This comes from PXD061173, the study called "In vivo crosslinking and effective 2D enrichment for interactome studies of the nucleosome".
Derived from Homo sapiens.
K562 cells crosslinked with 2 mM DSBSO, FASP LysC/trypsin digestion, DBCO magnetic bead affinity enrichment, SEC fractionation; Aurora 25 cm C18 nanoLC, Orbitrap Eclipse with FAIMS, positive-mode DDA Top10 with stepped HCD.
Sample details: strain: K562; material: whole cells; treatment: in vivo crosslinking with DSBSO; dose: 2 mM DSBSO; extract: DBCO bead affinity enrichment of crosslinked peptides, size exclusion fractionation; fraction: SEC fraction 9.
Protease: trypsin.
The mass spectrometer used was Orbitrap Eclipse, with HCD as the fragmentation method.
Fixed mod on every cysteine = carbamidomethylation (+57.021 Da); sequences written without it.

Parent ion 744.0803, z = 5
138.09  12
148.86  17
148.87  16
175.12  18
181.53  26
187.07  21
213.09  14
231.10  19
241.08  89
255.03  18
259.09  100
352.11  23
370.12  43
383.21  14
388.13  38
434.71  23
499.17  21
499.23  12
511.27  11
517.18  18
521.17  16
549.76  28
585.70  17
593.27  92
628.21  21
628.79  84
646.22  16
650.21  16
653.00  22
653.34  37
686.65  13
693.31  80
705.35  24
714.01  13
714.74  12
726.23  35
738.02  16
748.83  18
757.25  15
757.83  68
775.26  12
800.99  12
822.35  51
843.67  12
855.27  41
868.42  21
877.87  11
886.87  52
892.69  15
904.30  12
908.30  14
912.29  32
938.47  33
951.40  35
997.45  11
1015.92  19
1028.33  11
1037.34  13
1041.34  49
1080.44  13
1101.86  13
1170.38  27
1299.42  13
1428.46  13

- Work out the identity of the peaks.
  - y1+, 175.12
- internal GE, 187.07
- internal TE-H2O, 213.09
- internal TE, 231.10
- internal EE-H2O, 241.08
- internal EE, 259.09
- internal EEE-H2O, 370.12
- y3+, 383.21
- internal EEE, 388.13
- y7++, 434.71
- y8++, 499.23
- y4+, 511.27
- internal EEEE, 517.18
- b10++, 521.17
- y9++, 549.76
- b11++, 585.70
- y10++, 593.27
- y11++, 628.79
- b12++, 650.21
- y12++, 693.31
- y6+, 705.35
- b13++, 714.74
- b7+, 726.23
- y13-H2O++, 748.83
- y13++, 757.83
- y14++, 822.35
- b8+, 855.27
- y7+, 868.42
- y15-H2O++, 877.87
- y15++, 886.87
- y22+++, 892.69
- b16++, 908.30
- b9+, 912.29
- y16++, 951.40
- y8+, 997.45
- y17++, 1015.92
- b18-H2O++, 1028.33
- b18++, 1037.34
- b10+, 1041.34
- y18++, 1080.44
- b19++, 1101.86
- b11+, 1170.38
- b12+, 1299.42
- b13+, 1428.46

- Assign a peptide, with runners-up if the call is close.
  GHDGEDDEGEEEEEEEEEEEEASTEYGHQAHR
Confidence: confident
Competing matches: none close

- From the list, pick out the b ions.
  b7, b8, b9, b10, b11, b12, b13, b16, b18 and b19.

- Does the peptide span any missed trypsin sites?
  No.

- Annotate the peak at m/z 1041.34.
  m/z 1041.34 is assigned as b10+, that is, the first 10 residues (GHDGEDDEGE), charge 1+.

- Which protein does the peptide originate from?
  Sarcoplasmic reticulum histidine-rich calcium-binding protein (HRC, P23327), residues 184 to 215.